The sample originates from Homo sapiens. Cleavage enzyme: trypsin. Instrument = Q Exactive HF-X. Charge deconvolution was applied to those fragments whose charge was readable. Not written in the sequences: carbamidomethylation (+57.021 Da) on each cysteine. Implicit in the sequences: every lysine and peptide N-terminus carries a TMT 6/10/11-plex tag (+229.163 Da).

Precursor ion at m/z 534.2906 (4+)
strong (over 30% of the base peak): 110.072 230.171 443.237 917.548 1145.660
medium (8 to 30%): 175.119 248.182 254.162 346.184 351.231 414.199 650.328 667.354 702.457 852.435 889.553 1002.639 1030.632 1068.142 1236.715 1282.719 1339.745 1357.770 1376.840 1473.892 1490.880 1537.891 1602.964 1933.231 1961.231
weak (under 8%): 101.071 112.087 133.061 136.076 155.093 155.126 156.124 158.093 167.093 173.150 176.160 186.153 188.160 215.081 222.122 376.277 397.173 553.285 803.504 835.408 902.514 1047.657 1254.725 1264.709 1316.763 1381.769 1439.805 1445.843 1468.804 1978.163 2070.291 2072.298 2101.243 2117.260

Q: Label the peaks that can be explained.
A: 101.07 = immonium Q | 110.07 = immonium H | 112.09 = immonium R-NH3 | 133.06 = y1 | 230.17 = intact tag | 254.16 = PR internal | 397.17 = y4-NH3 | 414.20 = y4 | 650.33 = y6-NH3 | 667.35 = y6 | 702.46 = b2 | 803.50 = b3 | 835.41 = y8-NH3 | 852.44 = y8 | 889.55 = a4 | 917.55 = b4 | 1002.64 = a5 | 1030.63 = b5 | 1145.66 = b6 | 1254.73 = a7 | 1264.71 = b7-H2O | 1282.72 = b7 | 1339.75 = b8

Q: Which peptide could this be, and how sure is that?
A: {"KDTNIDHGQPRPPSN": "99%"}